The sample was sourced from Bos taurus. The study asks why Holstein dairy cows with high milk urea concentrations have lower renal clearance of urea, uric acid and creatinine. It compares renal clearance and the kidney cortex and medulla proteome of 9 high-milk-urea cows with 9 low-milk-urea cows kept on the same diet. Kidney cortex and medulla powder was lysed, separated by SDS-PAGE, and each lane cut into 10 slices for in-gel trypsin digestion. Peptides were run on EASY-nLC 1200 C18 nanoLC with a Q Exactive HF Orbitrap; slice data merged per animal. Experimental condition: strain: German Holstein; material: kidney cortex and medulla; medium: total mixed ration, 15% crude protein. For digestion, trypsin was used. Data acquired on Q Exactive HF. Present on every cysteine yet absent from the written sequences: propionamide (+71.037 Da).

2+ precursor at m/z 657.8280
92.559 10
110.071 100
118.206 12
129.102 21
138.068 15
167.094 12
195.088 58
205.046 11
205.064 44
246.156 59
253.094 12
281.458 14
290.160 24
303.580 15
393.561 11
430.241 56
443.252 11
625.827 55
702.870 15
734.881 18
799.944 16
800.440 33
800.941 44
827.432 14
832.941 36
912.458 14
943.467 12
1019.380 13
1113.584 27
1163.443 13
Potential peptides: {"HGLEAVSIM[+15.9949]DAR": 0.60}
Identified fragments:
- immonium H, 110.071
- y2, 246.156
- b2, 195.088
- p-CH4SO 2+, 625.827
- y11-CH4SO, 1113.584
- b3-H2O, 290.160
- a2, 167.094